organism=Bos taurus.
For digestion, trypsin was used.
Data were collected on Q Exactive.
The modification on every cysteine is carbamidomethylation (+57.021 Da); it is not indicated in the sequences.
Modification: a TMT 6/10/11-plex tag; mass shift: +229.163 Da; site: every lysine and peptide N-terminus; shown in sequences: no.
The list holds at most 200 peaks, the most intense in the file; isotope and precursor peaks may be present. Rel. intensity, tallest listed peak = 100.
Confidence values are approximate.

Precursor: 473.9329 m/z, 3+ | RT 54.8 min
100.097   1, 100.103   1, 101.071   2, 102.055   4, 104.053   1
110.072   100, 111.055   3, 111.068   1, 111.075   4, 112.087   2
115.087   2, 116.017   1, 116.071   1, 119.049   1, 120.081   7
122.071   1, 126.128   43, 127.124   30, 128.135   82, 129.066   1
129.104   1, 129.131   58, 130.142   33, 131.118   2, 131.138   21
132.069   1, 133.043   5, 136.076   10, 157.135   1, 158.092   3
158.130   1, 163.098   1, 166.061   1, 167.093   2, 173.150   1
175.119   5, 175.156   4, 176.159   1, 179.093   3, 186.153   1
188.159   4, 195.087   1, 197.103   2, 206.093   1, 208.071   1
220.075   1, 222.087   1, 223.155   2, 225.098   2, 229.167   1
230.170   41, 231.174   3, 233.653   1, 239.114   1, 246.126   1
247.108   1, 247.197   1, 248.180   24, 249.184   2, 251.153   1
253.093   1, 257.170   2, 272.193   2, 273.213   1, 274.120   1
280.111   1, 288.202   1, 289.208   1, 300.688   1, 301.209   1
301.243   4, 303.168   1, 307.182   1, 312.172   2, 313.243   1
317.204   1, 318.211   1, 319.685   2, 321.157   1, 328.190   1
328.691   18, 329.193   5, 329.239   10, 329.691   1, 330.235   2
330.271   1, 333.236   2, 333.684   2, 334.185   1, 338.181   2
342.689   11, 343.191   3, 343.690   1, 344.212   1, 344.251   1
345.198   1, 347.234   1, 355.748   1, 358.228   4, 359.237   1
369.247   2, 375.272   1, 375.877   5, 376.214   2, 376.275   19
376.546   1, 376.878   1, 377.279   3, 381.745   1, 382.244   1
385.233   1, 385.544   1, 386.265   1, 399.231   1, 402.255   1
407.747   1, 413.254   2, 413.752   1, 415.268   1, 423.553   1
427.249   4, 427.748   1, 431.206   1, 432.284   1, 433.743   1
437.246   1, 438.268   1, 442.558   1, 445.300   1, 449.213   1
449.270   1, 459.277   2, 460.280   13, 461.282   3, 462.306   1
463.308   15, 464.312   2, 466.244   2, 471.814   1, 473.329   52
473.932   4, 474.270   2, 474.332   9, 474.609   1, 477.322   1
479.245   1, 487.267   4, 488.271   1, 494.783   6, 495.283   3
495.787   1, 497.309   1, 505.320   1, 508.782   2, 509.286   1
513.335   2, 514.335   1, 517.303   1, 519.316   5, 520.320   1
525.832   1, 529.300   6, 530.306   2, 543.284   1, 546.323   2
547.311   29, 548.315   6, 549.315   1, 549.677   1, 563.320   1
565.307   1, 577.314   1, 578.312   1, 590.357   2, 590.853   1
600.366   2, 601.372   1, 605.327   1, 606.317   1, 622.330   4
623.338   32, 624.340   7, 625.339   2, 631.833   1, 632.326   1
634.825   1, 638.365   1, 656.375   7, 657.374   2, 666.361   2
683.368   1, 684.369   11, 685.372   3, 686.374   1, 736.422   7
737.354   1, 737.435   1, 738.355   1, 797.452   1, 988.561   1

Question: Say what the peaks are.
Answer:
  376.275 y1 +K
  463.308 y2 +S
  623.338 y3 +C
  312.172 y3²⁺
  736.422 y4 +I
  437.246 y5²⁺ +H
  329.239 b1 +V
  460.280 b2 +M
  547.311 b3 +S
  684.369 b4 +H
  342.689 b4²⁺
  797.452 b5 +I
  399.231 b5²⁺
  479.245 b6²⁺ +C
  445.300 y2-H2O
  223.155 y2-H2O²⁺
  605.327 y3-H2O
  606.317 y3-NH3
  303.168 y3-H2O²⁺
  529.300 b3-H2O
  666.361 b4-H2O
  333.684 b4-H2O²⁺
  301.243 a1
  432.284 a2
  519.316 a3
  656.375 a4
  473.932 p³⁺
  197.103 internal-SH-CO
  225.098 internal-SH
  246.126 internal-IC-CO
  274.120 internal-IC
  338.181 internal-SHI
  104.053 M immonium
  110.072 H immonium
  133.043 C(cam) immonium
  230.170 intact tag
  126.128 tag reporter
  127.124 tag reporter
  128.135 tag reporter
  129.131 tag reporter
  130.142 tag reporter
  131.138 tag reporter
  111.075 H immonium M+1
  231.174 intact tag M+1
  334.185 b4-H2O²⁺ M+1
  343.191 b4²⁺ M+1
  343.690 b4²⁺ M+2
  377.279 y1 M+1
  461.282 b2 M+1
  464.312 y2 M+1
  474.270 p³⁺ M+1
  474.609 p³⁺ M+2
  520.320 a3 M+1
  530.306 b3-H2O M+1
  548.315 b3 M+1
  549.315 b3 M+2
  624.340 y3 M+1
  625.339 y3 M+2
  657.374 a4 M+1
  685.372 b4 M+1
  686.374 b4 M+2

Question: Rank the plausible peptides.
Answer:
#1 VMSHICSK (confidence 0.99)

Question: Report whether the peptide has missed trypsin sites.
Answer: No.

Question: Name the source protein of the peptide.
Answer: Afamin (AFM, G3MYZ3), residues 284 to 291.

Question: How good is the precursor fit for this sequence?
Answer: The theoretical value, m/z 473.9333, yields a relative error of -0.8 ppm.

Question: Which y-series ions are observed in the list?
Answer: y1, y2, y3, y4 and y5.